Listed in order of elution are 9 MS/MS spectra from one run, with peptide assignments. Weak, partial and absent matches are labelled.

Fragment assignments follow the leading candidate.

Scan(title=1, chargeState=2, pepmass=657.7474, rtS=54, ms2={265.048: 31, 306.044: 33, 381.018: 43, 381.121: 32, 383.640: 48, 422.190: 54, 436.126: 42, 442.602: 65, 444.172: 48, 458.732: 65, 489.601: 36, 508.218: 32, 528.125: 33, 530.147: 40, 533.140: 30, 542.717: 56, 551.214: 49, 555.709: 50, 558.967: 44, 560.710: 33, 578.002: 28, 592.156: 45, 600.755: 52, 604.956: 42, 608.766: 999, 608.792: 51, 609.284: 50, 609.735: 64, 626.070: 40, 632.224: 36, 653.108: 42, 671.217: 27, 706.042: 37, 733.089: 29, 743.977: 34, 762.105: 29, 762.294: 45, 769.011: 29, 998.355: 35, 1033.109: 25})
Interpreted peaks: 551.214: y(4) | 608.766: parent-H3PO4++
Likeliest peptide: TFANYS(ph)TC(cam)DR [very low, 20%]; else TFANY(ph)STC(cam)DR [very low, 10%]; else other [moderate, 70%]

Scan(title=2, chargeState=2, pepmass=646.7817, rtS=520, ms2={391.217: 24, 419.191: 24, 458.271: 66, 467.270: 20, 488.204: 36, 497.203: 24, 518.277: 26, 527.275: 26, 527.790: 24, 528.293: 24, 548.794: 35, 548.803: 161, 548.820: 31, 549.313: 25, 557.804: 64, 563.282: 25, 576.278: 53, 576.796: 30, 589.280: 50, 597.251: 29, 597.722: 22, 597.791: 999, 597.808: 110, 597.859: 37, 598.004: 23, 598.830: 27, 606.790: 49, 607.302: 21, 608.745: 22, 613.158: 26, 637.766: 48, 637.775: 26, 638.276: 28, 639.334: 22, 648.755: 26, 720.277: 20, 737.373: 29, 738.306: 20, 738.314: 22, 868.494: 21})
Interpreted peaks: nothing assigned
Likeliest peptide: unassigned

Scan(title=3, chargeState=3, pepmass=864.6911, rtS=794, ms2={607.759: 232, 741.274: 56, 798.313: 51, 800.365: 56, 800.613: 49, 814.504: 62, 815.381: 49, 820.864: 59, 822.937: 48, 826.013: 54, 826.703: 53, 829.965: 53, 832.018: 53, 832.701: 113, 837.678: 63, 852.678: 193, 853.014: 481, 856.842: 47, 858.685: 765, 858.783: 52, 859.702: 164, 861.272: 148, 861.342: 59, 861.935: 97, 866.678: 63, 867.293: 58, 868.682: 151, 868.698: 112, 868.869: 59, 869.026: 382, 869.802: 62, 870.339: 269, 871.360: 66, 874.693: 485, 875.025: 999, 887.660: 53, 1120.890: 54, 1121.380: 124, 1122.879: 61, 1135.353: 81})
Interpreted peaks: nothing assigned
Likeliest peptide: none found

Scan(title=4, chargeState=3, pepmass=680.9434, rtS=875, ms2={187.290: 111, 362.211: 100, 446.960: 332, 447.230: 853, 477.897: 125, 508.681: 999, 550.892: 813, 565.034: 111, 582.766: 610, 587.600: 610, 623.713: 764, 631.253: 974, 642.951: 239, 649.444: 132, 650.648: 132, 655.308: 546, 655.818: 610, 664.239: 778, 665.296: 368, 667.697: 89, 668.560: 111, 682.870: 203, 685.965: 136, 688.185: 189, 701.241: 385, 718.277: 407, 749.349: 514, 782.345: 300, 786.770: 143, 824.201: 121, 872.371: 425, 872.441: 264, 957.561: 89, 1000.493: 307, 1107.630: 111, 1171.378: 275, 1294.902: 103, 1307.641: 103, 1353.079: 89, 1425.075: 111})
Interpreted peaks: nothing assigned
Likeliest peptide: none found

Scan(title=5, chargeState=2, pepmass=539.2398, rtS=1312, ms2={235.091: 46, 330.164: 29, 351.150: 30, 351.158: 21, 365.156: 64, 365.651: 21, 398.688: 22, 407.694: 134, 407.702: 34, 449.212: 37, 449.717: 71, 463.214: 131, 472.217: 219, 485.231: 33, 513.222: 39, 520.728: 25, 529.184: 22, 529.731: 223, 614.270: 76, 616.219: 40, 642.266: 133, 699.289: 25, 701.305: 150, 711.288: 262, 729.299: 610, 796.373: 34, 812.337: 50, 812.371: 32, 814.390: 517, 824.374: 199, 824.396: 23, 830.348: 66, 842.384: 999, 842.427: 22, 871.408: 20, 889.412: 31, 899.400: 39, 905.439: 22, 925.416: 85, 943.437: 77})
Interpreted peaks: nothing assigned
Likeliest peptide: none found

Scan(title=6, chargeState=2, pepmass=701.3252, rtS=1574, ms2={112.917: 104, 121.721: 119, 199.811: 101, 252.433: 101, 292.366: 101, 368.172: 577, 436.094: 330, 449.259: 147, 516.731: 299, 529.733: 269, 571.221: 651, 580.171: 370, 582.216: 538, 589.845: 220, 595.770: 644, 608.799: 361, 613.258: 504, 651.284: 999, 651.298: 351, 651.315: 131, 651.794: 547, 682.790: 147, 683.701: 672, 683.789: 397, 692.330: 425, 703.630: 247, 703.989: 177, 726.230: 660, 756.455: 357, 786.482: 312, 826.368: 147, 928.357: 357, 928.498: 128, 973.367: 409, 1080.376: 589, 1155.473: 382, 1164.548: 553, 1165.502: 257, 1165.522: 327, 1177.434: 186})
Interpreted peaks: 1165.522: y(9) | 651.794: y(10)++ +H | 368.172: b(3) +VHM | 692.330: parent-H2O++
Likeliest peptide: VHMPM(ox)DC(cam)INIR [low, 45%]; else other [low, 55%]

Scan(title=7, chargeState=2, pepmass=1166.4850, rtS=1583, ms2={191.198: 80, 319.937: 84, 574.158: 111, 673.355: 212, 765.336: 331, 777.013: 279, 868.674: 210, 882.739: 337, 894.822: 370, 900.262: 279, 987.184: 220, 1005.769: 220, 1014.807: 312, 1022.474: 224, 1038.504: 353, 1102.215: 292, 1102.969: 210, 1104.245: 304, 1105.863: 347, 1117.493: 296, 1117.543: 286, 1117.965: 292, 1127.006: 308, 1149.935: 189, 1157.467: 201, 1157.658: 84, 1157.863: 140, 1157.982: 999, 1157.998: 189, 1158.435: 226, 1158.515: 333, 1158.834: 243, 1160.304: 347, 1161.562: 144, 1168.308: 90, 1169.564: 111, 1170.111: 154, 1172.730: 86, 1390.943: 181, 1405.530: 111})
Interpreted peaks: nothing assigned
Likeliest peptide: unknown

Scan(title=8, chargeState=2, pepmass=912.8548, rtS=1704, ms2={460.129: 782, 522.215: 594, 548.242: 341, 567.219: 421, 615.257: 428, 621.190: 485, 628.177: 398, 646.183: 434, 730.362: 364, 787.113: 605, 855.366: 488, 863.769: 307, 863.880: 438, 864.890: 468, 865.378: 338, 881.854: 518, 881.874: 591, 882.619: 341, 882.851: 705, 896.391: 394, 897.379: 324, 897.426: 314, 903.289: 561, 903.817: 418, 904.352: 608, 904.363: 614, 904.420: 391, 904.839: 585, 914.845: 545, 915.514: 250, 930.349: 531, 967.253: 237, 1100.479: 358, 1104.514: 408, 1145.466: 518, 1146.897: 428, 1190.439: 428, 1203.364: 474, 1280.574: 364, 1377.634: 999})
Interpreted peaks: nothing assigned
Likeliest peptide: no reliable match

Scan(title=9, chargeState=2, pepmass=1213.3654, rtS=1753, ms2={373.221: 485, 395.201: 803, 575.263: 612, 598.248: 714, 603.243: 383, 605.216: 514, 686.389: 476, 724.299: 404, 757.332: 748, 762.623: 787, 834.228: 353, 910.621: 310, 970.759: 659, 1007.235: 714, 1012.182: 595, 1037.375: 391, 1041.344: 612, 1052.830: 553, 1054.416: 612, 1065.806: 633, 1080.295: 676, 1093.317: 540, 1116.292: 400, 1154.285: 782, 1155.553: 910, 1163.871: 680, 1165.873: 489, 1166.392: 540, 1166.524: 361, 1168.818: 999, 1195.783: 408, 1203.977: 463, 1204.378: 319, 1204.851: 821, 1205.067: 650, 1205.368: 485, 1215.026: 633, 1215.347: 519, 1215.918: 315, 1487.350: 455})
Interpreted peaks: nothing assigned
Likeliest peptide: no reliable match

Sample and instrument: Organism(s): Homo sapiens. Sample details: strain: HEK293T; material: cell lysate; extract: TiO2 phosphopeptide enrichment. Digestion of the proteins employed trypsin.